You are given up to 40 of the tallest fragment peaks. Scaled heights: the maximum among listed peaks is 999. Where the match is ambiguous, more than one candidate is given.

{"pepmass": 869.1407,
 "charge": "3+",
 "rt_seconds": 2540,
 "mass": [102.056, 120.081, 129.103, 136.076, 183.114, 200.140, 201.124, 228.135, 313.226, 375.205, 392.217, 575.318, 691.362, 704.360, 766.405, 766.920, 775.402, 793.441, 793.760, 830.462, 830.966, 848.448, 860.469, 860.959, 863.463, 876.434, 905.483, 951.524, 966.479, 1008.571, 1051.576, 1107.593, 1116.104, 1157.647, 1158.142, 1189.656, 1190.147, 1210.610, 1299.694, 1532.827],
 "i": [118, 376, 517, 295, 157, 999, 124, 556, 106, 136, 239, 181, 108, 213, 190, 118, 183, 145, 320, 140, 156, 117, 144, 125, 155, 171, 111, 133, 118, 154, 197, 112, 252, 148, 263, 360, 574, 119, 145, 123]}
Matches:
- NIFESLELKPVKQLM(ox)QALDSGTK (0.90)
Calculated mass: 2604.3833 Da
Precursor error: +6.5 ppm
Intensity explained: 63%
Neutral mass: 2604.400 Da
Labelled peaks:
102.056: Imm-E
120.081: Imm-F
129.103: y1-H2O+
183.114: int(SL-H2O)
200.140: a2+
201.124: int(SL)
228.135: b2+
375.205: b3+
392.217: y4+
691.362: y7+
704.360: b6+
766.405: y14++
830.462: y15++
830.966: y15++ iso1
863.463: prec-NH3+++
951.524: y17++
1051.576: y19++
1107.593: b19++
1116.104: y20++
1157.647: y21-CH4SO++
1158.142: y21-CH4SO++ iso1
1189.656: y21++

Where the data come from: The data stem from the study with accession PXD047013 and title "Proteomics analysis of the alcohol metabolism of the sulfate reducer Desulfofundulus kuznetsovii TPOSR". Sample: Desulfofundulus sp. TPOSR. Recorded for this sample: strain: TPOSR (DSM 110707); genome: GCF_011393055.1; material: cells; treatment: lactate (20 mM) as electron donor; time: mid-exponential phase. Digestion of the proteins employed trypsin. The instrument in this experiment was Orbitrap Exploris 480; ions were fragmented by HCD.